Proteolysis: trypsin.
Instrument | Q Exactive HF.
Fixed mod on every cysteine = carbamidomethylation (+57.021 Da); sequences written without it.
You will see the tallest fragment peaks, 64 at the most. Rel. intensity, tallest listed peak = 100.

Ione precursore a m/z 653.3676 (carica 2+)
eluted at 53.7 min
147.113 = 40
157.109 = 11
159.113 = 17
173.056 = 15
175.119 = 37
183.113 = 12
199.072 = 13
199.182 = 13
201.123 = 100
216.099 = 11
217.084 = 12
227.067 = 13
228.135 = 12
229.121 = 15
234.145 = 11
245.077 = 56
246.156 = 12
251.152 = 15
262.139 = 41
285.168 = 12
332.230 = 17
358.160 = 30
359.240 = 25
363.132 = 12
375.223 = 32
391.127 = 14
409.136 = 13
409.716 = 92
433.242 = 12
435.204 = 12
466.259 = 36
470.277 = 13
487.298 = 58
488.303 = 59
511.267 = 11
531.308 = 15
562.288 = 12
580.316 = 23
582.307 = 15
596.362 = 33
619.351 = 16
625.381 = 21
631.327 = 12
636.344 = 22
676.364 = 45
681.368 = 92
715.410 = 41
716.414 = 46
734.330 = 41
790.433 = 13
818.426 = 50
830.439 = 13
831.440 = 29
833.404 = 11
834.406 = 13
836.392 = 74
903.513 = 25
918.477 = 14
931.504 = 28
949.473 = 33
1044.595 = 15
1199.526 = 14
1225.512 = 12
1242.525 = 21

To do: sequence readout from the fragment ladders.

In neutral form, the 2+ precursor at m/z 653.3676 has a mass of 1304.721 Da.

Reading from the C-terminal end, the y series starts at water plus a proton (19.018):
y1 147.113: +128.095 = K
y2 262.139: +115.026 = D
y3 375.223: +113.084 = L/I
y4 488.303: +113.080 = L/I
End of the y ladder to MH+: 817.42 = a gap that this step does not resolve

b ladder (N-terminus first), start = proton (1.007):
b2 285.168: +284.161 = a mass that would fit Q + R
b4 511.267: +226.099 = a mass that would fit E + P
b5 582.307: +71.040 = A
b6 681.368: +99.061 = V
b7 818.426: +137.058 = H
b8 931.504: +113.078 = L/I
b9 1044.595: +113.091 = L/I
Remaining mass between the last b ion and MH+ - H2O: 243.12 = a mass that would fit D + K, or R + S

Partial sequence: {284.161}{226.099}AVHLLDK. Leu and Ile weigh the same, so both are written L.

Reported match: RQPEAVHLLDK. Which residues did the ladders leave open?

- RQ: calculated 284.160, observed 284.161
- PE: calculated 226.095, observed 226.099
The whole peptide comes to 1304.720 Da, against 1304.721 measured.

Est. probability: 99%
Ions assigned: 147.113 = y1; 262.139 = y2; 285.168 = b2; 375.223 = y3; 409.716 = b7++; 466.259 = b8++; 488.303 = y4; 511.267 = b4; 580.316 = b10++; 582.307 = b5; 681.368 = b6; 790.433 = a7; 818.426 = b7; 903.513 = a8; 931.504 = b8; 1044.595 = b9